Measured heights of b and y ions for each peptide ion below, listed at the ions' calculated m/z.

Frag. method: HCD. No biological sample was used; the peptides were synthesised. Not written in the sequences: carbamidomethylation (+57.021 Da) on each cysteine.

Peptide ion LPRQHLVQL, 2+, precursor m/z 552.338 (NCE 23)
132.102,3 [y1]
260.160,47 [y2]
359.229,16 [y3]
373.227,14 [b6^2]
422.761,34 [b7^2]
486.791,100 [b8^2]
495.796,19 [y8^2]
632.363,13 [b5]
745.447,19 [b6]
844.515,74 [b7]

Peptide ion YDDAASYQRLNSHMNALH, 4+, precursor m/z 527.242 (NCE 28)
156.077,100 [y1]
269.161,4 [y2]
279.098,18 [b2]
340.198,2 [y3]
361.674,3 [y6^2]
394.124,9 [b3]
398.205,2 [y10^3]
454.241,6 [y4]
495.246,5 [y12^3]
524.256,16 [y13^3]
547.935,29 [y14^3]
571.614,25 [y15^3]
585.281,8 [y5]
596.804,3 [y10^2]
609.957,54 [y16^3]
648.299,40 [y17^3]
649.294,4 [b11^2]
660.833,7 [y11^2]
722.340,3 [y6]
742.365,11 [y12^2]
785.881,29 [y13^2]
821.399,22 [y14^2]
856.918,8 [y15^2]

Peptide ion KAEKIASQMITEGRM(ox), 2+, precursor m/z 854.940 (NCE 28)
166.053,28 [y1]
379.176,32 [y3]
457.277,36 [b4]
570.361,49 [b5]
609.266,39 [y5]
641.398,32 [b6]
722.350,19 [y6]
728.430,26 [b7]
755.374,23 [y13^2]
772.417,44 [b14^2]
790.892,27 [y14^2]
853.391,22 [y7]
981.449,21 [y8]
1068.481,42 [y9]
1139.518,100 [y10]
1252.602,29 [y11]

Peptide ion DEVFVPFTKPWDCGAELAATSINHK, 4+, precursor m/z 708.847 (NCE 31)
147.113,7 [y1]
245.077,100 [b2]
284.172,4 [y2]
344.145,76 [b3]
350.193,3 [y6^2]
385.711,5 [y7^2]
398.215,7 [y3]
421.230,5 [y8^2]
477.772,8 [y9^2]
491.214,35 [b4]
511.299,4 [y4]
542.293,3 [y10^2]
590.282,8 [b5]
598.331,12 [y5]
606.323,2 [y12^2]
633.312,3 [y17^3]
666.995,2 [y18^3]
686.338,2 [y13^2]
699.378,26 [y6]
716.018,2 [y19^3]
748.369,59 [y20^3]
770.416,35 [y7]
781.391,6 [y21^3]
830.414,4 [y22^3]
841.453,41 [y8]
863.437,4 [y23^3]
885.417,18 [y16^2]
949.465,5 [y17^2]
954.537,12 [y9]
999.989,6 [y18^2]
1073.523,4 [y19^2]
1083.579,6 [y10]
1122.049,19 [y20^2]

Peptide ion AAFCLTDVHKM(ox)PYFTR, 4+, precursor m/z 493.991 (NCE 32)
143.081,37 [b2]
175.119,13 [y1]
276.167,8 [y2]
290.150,6 [b3]
342.179,10 [y5^2]
365.852,10 [y8^3]
398.874,20 [y9^3]
415.697,2 [y6^2]
423.235,36 [y3]
437.217,3 [y10^3]
450.181,2 [b4]
470.899,7 [y11^3]
479.744,16 [y7^2]
508.594,17 [y12^3]
548.274,41 [y8^2]
561.938,44 [y13^3]
586.298,8 [y4]
597.808,40 [y9^2]
610.960,14 [y14^3]
655.322,28 [y10^2]
683.351,62 [y5]
705.845,100 [y11^2]
762.387,88 [y12^2]
830.387,24 [y6]
842.403,44 [y13^2]
958.482,15 [y7]
1095.540,5 [y8]